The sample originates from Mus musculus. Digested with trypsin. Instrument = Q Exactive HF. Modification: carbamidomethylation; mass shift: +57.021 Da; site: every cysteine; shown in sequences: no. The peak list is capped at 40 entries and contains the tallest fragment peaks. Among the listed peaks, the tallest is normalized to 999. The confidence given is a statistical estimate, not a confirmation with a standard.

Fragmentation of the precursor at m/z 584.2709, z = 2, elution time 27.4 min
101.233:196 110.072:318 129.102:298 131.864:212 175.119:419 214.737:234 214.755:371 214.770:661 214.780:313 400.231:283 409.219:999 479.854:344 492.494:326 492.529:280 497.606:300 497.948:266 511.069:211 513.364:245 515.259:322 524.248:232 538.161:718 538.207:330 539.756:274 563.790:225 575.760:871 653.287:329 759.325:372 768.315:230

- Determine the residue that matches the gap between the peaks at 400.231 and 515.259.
  That is a gap of 115.028, so it matches aspartate (D) (residue mass 115.027).

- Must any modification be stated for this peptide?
  No, nothing to report.

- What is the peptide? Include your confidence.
  RKDDEDSFR
Estimated confidence: 0.99
Not ruled out: none in contention

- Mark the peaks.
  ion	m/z
y3	409.219
prec-NH3(2+)	575.760
y1	175.119
b6	759.325
y5	653.287
b4	515.259
b3	400.231
y4	524.248
y6	768.315

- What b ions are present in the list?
  b3, b4 and b6.

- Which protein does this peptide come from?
  5'-3' exoribonuclease 2 (Xrn2, Q9DBR1), residues 407 to 415.

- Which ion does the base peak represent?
  At m/z 409.219 the ion is y3, which denotes the last 3 residues (SFR), charge 1+.